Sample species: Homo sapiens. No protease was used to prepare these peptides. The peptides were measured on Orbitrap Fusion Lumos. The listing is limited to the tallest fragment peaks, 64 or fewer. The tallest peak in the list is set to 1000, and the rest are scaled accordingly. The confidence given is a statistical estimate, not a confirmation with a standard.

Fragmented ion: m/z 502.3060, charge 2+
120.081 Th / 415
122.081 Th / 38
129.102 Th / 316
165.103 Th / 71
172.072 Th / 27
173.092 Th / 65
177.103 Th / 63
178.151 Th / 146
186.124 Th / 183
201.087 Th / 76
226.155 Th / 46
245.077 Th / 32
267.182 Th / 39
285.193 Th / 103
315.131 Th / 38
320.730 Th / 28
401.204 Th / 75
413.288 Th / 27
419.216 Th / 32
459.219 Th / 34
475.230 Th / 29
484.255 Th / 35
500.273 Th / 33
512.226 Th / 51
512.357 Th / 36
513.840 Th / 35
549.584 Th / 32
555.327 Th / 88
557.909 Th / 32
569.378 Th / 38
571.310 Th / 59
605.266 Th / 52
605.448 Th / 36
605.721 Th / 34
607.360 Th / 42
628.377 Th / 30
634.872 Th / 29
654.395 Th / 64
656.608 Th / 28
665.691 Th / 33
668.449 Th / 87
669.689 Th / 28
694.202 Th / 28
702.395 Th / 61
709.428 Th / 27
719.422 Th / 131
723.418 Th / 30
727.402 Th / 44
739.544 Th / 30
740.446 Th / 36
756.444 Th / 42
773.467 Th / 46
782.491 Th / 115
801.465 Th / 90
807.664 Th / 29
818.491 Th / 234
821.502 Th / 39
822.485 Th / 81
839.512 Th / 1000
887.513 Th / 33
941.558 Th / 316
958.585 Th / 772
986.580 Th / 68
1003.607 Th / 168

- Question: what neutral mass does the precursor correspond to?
  The value is 1002.597 Da, the product of (m/z − 1.00728) and 2.

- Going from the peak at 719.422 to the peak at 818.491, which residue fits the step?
  The gap equals 99.069 and corresponds to valine (V), which has a residue mass of 99.068.

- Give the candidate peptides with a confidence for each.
  GKVKVGVNGF-[Amidated] (almost certain, 99%)

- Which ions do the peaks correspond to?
  m/z 165.103: y1
m/z 719.422: y7
m/z 818.491: y8
m/z 186.124: b2
m/z 285.193: b3
m/z 413.288: b4
m/z 512.357: b5
m/z 569.378: b6
m/z 668.449: b7
m/z 782.491: b8
m/z 839.512: b9
m/z 475.230: y5-NH3
m/z 702.395: y7-NH3
m/z 801.465: y8-NH3
m/z 267.182: b3-H2O
m/z 821.502: b9-H2O
m/z 822.485: b9-NH3
m/z 1003.607: parent
m/z 172.072: internal NG
m/z 120.081: immonium F

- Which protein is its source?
  Glyceraldehyde-3-phosphate dehydrogenase (GAPDH, P04406), residues 2 to 11.